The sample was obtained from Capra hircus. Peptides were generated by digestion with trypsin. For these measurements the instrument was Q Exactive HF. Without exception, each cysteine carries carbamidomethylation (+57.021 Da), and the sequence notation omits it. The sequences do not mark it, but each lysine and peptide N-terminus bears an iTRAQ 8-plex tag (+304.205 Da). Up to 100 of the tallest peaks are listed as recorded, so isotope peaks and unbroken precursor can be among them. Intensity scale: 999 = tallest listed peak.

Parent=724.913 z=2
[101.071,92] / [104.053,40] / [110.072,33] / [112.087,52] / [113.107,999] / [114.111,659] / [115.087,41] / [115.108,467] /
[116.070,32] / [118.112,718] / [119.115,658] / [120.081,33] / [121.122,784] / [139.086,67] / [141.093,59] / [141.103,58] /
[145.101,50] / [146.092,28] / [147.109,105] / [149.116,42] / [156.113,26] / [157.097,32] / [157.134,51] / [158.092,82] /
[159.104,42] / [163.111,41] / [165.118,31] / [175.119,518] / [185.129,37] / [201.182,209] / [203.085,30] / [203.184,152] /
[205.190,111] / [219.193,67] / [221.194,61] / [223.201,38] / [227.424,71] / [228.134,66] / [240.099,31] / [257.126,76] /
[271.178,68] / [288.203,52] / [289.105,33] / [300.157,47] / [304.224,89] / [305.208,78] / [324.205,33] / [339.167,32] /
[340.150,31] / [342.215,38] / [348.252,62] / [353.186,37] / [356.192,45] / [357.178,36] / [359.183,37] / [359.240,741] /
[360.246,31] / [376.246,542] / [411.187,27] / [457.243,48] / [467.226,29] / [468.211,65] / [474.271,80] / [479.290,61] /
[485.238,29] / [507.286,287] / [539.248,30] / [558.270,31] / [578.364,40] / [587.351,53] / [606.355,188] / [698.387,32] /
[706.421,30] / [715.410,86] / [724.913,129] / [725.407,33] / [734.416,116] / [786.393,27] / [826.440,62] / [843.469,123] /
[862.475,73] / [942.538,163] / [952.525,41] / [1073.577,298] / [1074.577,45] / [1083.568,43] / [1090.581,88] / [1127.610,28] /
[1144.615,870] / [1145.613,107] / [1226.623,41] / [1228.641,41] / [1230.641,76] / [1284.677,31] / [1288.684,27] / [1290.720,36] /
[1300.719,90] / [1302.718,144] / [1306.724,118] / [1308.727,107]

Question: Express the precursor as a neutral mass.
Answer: The calculation (m/z − 1.00728) × 2 returns 1447.811 Da.

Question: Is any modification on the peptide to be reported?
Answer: No, none.

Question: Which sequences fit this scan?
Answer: AMVQQLDALR (99%)

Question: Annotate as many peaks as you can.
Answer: tag reporter 113.107, tag reporter 121.122, y3 359.240, tag reporter 118.112, tag reporter 114.111, tag reporter 119.115, b1 376.246, y1 175.119, tag reporter 115.108, y9 1073.577, b2 507.286, b3 606.355, y8 942.538, precursor++ 724.913, y7 843.469, b4 734.416, imm Q 101.071, b7 1090.581, y6 715.410, y1-NH3 158.092, y4 474.271, internal QQ 257.126, b5 862.475, y2-NH3 271.178, internal VQ 228.134, a1 348.252, y7-NH3 826.440, a2 479.290, y5 587.351, imm R-NH3 112.087, y2 288.203, internal AL-CO 157.134, y4-NH3 457.243, internal LDA 300.157, y9 M+1 1074.577, internal VQQ 356.192, imm M 104.053, a3 578.364, y3-NH3 342.215, internal AL 185.129, internal QLD 357.178, y6-NH3 698.387, y3 M+1 360.246, a4 706.421, internal QQLD 485.238

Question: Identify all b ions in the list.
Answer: b1, b2, b3, b4, b5 and b7.